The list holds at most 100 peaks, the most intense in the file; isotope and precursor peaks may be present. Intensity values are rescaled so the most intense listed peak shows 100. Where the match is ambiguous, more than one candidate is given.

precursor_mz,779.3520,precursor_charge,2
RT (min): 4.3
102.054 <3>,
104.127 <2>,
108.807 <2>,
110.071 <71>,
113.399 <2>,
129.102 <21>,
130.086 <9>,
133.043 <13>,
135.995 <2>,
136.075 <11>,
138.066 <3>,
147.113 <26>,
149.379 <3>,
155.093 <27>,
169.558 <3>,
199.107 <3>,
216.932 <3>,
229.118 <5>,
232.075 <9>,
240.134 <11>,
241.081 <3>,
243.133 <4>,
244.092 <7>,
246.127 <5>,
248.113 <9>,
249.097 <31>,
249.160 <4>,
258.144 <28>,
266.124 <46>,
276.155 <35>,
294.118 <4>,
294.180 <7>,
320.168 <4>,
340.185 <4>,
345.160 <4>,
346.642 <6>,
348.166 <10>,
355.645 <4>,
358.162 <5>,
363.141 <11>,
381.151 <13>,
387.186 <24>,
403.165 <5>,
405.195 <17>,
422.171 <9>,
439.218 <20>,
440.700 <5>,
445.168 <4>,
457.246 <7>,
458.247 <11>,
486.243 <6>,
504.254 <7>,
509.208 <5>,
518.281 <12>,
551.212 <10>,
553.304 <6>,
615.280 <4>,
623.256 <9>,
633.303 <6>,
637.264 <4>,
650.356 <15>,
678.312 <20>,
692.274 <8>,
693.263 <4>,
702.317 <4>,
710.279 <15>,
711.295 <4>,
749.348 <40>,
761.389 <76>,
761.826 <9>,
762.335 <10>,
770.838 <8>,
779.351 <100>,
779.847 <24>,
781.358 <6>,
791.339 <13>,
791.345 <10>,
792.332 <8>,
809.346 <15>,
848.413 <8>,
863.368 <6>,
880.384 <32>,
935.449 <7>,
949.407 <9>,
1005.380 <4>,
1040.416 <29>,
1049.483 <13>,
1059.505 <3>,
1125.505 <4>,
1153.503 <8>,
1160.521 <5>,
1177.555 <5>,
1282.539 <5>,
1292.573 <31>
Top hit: HQDQNSVAC(cam)IEEK
Probability correct: 99%
Modifications: carbamidomethylation on C9
Elemental formula: C62H100N20O25S
Matched intensity: 71%
Backbone bonds with an ion: 11 of 12
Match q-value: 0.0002
Neutral mass: 1556.689 Da
Order not shown by the fragments: H1-Q2
Identified fragments:
| m/z | ion |
|---|---|
| 102.054 | imm E |
| 110.071 | imm H |
| 129.102 | y1-H2O |
| 130.086 | y1-NH3 |
| 133.043 | imm C(cam) |
| 147.113 | y1 |
| 232.075 | internal-AC(cam) |
| 243.133 | internal-IE |
| 244.092 | internal-QD |
| 248.113 | b2-H2O |
| 249.097 | b2-NH3 |
| 258.144 | y2-H2O |
| 266.124 | b2 |
| 276.155 | y2 |
| 345.160 | internal-AC(cam)I |
| 346.642 | b6-H2O^2+ |
| 355.645 | b6^2+ |
| 363.141 | b3-H2O |
| 381.151 | b3 |
| 387.186 | y3-H2O |
| 403.165 | internal-C(cam)IE |
| 405.195 | y3 |
| 440.700 | b8^2+ |
| 445.168 | internal-DQNS |
| 509.208 | b4 |
| 518.281 | y4 |
| 623.256 | b5 |
| 678.312 | y5 |
| 692.274 | b6-H2O |
| 693.263 | b6-NH3 |
| 702.317 | y12-NH3^2+ |
| 710.279 | b6 |
| 749.348 | y6 |
| 770.838 | precursor-NH3^2+ |
| 779.351 | precursor^2+ |
| 779.847 | precursor^2+ iso1 |
| 781.358 | a7 |
| 791.345 | b7-H2O |
| 792.332 | b7-NH3 |
| 809.346 | b7 |
| 848.413 | y7 |
| 863.368 | b8-NH3 |
| 880.384 | b8 |
| 935.449 | y8 |
| 1040.416 | b9 |
| 1049.483 | y9 |
| 1125.505 | a10 |
| 1153.503 | b10 |
| 1160.521 | y10-NH3 |
| 1177.555 | y10 |
| 1282.539 | b11 |
| 1292.573 | y11 |

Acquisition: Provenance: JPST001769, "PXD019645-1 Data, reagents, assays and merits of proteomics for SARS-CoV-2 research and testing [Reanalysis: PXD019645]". The proteins were cleaved with trypsin. The instrument used was Orbitrap Fusion Lumos.